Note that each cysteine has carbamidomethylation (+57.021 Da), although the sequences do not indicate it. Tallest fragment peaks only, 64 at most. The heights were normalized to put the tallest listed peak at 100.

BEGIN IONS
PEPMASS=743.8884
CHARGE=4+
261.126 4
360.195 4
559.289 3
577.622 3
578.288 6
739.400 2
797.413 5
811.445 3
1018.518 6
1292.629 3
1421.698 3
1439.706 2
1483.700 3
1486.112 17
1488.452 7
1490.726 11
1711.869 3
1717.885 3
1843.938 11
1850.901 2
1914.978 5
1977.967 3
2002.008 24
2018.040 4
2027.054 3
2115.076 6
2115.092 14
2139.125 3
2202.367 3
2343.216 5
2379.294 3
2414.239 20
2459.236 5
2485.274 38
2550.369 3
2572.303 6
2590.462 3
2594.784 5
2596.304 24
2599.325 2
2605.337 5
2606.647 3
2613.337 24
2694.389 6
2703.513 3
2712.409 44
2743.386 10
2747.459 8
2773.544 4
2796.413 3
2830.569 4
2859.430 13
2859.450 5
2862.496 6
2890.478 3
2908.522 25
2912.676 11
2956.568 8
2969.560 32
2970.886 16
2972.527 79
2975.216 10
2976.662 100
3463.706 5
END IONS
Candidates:
#1 LM[Oxidation]VQAADLLSAIHTSLHHGIQAQN[Deamidated]GTTK [85%]
#2 LM[Oxidation]VQAADLLSAIHTSLHHGIQ[Deamidated]AQNGTTK [5%]
The fragments leave the site open.
Monoisotopic mass: 2971.5186 Da
Mass error: +2.0 ppm
Matched intensity: 47%
Cleavages seen: 14 of 27
Source protein: N-alpha-acetyltransferase 35, NatC auxiliary subunit (Naa35, Q6PHQ8)
Organism: Mus musculus
Measured neutral mass: 2971.524 Da
Order not shown by the fragments: D7-L8, H13-L16, G19-K28
Labelled peaks (top candidate): 1018.518 = y10, 578.288 = y11(2+), 1292.629 = y12, 577.622 = y16(3+), 1843.938 = y17, 1914.978 = y18, 2002.008 = y19, 2115.092 = y20, 2343.216 = y22, 2414.239 = y23, 2485.274 = y24, 2613.337 = y25, 2712.409 = y26, 2859.450 = y27, 261.126 = b2, 360.195 = b3, 559.289 = b5, 2596.304 = y25-NH3, 2694.389 = y26-H2O, 1421.698 = y27-NH3(2+), 2972.527 = parent

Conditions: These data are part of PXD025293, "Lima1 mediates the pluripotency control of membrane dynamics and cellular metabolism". The sample material stems from Mus musculus. enzyme=trypsin. MS used: timsTOF Pro. Note that fragments of known charge are reported as if singly charged.